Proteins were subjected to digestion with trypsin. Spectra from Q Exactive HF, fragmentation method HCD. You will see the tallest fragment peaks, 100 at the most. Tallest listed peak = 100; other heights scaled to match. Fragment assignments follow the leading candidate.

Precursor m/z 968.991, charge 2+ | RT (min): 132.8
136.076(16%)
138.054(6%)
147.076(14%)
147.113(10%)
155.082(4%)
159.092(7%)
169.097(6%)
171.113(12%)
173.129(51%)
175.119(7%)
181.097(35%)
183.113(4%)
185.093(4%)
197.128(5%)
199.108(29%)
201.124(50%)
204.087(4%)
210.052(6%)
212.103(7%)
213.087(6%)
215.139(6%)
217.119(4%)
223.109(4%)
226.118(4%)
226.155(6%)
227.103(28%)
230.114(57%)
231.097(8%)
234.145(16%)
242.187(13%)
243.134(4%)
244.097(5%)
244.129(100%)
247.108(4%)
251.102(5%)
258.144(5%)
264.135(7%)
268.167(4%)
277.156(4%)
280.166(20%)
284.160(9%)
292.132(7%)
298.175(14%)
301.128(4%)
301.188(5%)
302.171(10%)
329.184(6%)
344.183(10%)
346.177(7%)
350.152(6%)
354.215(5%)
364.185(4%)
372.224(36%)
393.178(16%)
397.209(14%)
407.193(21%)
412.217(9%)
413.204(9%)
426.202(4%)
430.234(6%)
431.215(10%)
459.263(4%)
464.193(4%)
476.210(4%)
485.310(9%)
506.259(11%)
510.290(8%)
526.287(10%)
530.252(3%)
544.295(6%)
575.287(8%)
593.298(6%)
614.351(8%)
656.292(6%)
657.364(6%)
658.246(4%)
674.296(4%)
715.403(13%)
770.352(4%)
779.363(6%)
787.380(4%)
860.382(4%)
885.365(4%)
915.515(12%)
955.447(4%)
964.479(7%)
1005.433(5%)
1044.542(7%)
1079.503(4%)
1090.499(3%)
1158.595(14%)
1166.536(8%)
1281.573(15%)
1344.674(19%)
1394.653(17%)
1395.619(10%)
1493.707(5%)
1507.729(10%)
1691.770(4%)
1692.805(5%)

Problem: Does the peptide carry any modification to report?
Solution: None.

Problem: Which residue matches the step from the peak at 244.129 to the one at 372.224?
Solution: Taking the difference yields 128.095, in agreement with lysine (K), residue mass 128.095.

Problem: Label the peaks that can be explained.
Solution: 147.076: y1; 244.129: y2; 372.224: y3; 485.310: y4; 614.351: y5; 715.403: y6; 915.515: y8; 1044.542: y9; 1158.595: y10; 1344.674: y11; 1507.729: y12; 201.124: b2; 302.171: b3; 430.234: b4; 593.298: b5; 779.363: b6; 226.118: y2-H2O; 227.103: y2-NH3; 354.215: y3-H2O; 183.113: b2-H2O; 284.160: b3-H2O; 412.217: b4-H2O; 413.204: b4-NH3; 575.287: b5-H2O; 1005.433: b8-NH3; 173.129: a2; 197.128: internal LT-H2O; 212.103: internal TQ-H2O; 213.087: internal TE-H2O; 215.139: internal LT; 226.155: internal KP; 230.114: internal TQ; 231.097: internal TE; 242.187: internal LK; 243.134: internal EL; 264.135: internal QY-CO; 292.132: internal QY; 301.128: internal WN; 329.184: internal VTQ; 344.183: internal LTE; 350.152: internal YW; 393.178: internal TQY; 431.215: internal ESLT; 464.193: internal YWN; 136.076: imm. Y; 159.092: imm. W

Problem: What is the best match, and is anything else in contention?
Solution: TVTQYWNESLTELKPQ (confidence 99%)

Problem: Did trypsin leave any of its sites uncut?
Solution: No missed cleavages.

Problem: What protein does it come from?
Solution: Probable methylmalonate-semialdehyde/malonate-semialdehyde dehydrogenase [acylating], mitochondrial (alh-8, P52713, Caenorhabditis elegans), residues 501 to 516.

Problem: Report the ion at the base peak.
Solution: Ion y2 is the peak at m/z 244.129: the last 2 residues (PQ), charge 1+.

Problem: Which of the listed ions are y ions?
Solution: y1, y2, y3, y4, y5, y6, y8, y9, y10, y11 and y12.